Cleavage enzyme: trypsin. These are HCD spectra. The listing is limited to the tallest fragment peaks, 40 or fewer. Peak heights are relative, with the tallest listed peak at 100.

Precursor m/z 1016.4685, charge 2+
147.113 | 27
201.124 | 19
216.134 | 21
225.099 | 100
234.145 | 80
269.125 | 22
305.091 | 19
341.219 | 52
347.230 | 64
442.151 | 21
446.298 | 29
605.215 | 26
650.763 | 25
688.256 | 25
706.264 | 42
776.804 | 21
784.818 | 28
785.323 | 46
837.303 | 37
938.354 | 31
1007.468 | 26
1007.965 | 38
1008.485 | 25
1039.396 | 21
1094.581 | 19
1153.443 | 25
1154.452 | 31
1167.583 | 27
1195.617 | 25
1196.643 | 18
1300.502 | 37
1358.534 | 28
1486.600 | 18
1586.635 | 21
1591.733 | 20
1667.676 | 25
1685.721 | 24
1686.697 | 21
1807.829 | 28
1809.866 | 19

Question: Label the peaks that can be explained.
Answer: 147.113: y1 +K; 234.145: y2 +S; 347.230: y3 +I; 446.298: y4 +V; 1094.581: y10; 1195.617: y11 +T; 1807.829: y16; 225.099: b2 +HS; 442.151: b4 +GC(cam); 605.215: b5 +Y; 706.264: b6 +T; 837.303: b7 +M; 938.354: b8 +T; 1039.396: b9 +T; 1153.443: b10 +N; 1300.502: b11 +F; 650.763: b11(2+); 1586.635: b14 +GQT; 1685.721: b15 +V; 216.134: y2-H2O; 688.256: b6-H2O; 784.818: b14-H2O(2+); 1667.676: b15-H2O; 1007.468: precursor-H2O(2+); 1007.965: precursor-NH3(2+); 201.124: internal TV; 305.091: internal SGC(cam); 785.323: b14-H2O(2+) M+1; 1154.452: b10 M+1

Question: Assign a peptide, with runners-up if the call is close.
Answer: HSGC(cam)YTMTTNFGQTVISK
Reliability: very strong

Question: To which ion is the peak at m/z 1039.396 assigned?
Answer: m/z 1039.396 is due to b9, that is, the first 9 residues (HSGCYTMTT), charge 1+.

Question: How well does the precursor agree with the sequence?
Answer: Referenced to the computed m/z of 1016.4668, the error is +1.7 ppm.

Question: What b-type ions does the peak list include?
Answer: b2, b4, b5, b6, b7, b8, b9, b10, b11, b14 and b15.